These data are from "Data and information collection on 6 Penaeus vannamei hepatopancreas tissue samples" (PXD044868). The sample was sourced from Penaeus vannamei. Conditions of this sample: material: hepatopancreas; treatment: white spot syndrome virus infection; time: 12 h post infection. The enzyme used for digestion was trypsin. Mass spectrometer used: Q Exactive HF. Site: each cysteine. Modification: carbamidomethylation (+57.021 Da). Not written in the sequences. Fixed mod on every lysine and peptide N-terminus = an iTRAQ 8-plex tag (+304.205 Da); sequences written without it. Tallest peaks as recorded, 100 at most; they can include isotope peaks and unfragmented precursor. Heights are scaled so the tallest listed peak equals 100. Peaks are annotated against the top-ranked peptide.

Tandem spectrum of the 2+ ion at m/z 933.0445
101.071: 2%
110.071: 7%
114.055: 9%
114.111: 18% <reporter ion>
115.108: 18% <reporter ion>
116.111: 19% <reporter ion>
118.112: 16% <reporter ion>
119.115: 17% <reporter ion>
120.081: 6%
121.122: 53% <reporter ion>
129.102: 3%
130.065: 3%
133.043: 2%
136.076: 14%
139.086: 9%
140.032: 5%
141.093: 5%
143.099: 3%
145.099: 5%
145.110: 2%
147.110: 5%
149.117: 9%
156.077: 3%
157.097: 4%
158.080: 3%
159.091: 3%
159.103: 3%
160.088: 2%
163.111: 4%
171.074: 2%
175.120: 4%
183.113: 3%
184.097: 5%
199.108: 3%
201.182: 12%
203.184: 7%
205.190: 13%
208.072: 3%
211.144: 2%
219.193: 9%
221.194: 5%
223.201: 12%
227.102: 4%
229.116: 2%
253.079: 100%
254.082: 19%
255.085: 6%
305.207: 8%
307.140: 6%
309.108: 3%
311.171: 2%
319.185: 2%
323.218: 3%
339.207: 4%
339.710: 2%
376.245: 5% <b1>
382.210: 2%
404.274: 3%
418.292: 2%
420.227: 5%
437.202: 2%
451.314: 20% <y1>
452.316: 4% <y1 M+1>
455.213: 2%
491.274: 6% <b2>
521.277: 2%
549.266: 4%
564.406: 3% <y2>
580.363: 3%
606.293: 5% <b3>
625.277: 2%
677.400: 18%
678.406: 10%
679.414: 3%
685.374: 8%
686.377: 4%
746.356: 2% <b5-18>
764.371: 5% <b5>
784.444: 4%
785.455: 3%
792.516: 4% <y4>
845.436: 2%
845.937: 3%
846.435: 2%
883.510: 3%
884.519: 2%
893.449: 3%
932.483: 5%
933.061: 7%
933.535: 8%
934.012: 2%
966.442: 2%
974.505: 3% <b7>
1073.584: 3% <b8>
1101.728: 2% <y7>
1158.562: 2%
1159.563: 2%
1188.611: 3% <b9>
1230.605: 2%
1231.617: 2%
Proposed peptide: ADDGTPLVN(deam)LIK
Confidence: 90%
PTMs: deamidation on N9
Molecular formula: C69[13C]14H141N19[15N]2O26
Error: -1.2 ppm
Intensity explained: 30%
Neutral mass: 1864.074 Da